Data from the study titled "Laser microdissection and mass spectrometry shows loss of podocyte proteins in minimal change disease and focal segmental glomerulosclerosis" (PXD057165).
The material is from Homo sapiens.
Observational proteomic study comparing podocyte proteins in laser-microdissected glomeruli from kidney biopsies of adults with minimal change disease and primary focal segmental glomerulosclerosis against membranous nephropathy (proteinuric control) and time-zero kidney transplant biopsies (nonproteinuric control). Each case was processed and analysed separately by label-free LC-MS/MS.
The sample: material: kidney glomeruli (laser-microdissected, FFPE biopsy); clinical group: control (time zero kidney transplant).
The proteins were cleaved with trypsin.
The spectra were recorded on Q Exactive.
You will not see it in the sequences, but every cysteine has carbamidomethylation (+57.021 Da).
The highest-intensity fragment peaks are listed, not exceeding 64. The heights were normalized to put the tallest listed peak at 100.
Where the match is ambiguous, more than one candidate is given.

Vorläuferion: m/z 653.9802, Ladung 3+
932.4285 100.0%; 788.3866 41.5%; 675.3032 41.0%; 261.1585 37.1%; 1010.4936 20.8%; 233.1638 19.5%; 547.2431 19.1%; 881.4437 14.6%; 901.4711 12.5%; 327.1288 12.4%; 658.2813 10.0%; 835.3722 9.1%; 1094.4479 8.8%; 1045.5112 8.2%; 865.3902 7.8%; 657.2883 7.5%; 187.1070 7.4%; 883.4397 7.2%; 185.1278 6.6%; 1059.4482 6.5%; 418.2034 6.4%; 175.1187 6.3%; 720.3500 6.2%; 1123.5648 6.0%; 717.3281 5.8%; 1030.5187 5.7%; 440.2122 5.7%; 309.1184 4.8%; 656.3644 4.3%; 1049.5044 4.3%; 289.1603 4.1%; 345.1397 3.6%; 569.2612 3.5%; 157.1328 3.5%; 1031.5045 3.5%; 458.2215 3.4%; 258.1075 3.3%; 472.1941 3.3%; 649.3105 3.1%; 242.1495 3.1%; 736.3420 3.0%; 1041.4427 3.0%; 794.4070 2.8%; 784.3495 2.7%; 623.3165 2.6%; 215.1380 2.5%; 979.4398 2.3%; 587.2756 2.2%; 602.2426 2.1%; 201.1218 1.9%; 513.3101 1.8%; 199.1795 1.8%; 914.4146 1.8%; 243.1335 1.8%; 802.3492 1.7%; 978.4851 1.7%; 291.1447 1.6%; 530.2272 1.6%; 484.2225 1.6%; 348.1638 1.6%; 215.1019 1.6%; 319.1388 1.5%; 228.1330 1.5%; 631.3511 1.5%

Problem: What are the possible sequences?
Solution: ESQLQDTQELLQEENR
ID confidence: 0.99

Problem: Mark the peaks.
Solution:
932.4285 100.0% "?"; 788.3866 41.5% "y6"; 675.3032 41.0% "y5"; 261.1585 37.1% "?"; 1010.4936 20.8% "?"; 233.1638 19.5% "?"; 547.2431 19.1% "y4"; 881.4437 14.6% "?"; 901.4711 12.5% "y7"; 327.1288 12.4% "b3-H2O"; 658.2813 10.0% "y5-NH3"; 835.3722 9.1% "?"; 1094.4479 8.8% "?"; 1045.5112 8.2% "?"; 865.3902 7.8% "?"; 657.2883 7.5% "y5-H2O"; 187.1070 7.4% "?"; 883.4397 7.2% "?"; 185.1278 6.6% "?"; 1059.4482 6.5% "b9"; 418.2034 6.4% "y3"; 175.1187 6.3% "y1"; 720.3500 6.2% "?"; 1123.5648 6.0% "?"; 717.3281 5.8% "?"; 1030.5187 5.7% "y8"; 440.2122 5.7% "b4-H2O"; 309.1184 4.8% "?"; 656.3644 4.3% "?"; 1049.5044 4.3% "?"; 289.1603 4.1% "y2"; 345.1397 3.6% "b3"; 569.2612 3.5% "b5-NH3"; 157.1328 3.5% "?"; 1031.5045 3.5% "?"; 458.2215 3.4% "b4"; 258.1075 3.3% "?"; 472.1941 3.3% "?"; 649.3105 3.1% "?"; 242.1495 3.1% "?"; 736.3420 3.0% "?"; 1041.4427 3.0% "b9-H2O"; 794.4070 2.8% "?"; 784.3495 2.7% "b7-H2O"; 623.3165 2.6% "?"; 215.1380 2.5% "?"; 979.4398 2.3% "?"; 587.2756 2.2% "?"; 602.2426 2.1% "?"; 201.1218 1.9% "?"; 513.3101 1.8% "?"; 199.1795 1.8% "?"; 914.4146 1.8% "?"; 243.1335 1.8% "?"; 802.3492 1.7% "b7"; 978.4851 1.7% "?"; 291.1447 1.6% "?"; 530.2272 1.6% "?"; 484.2225 1.6% "?"; 348.1638 1.6% "?"; 215.1019 1.6% "?"; 319.1388 1.5% "?"; 228.1330 1.5% "?"; 631.3511 1.5% "?"

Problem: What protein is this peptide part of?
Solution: Myosin-9 (MYH9, P35579), residues 1307 to 1322.

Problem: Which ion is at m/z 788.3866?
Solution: The annotation at m/z 788.3866 is y6, which stands for the last 6 residues (LQEENR), charge 1+.

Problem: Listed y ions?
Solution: y1, y2, y3, y4, y5, y6, y7 and y8.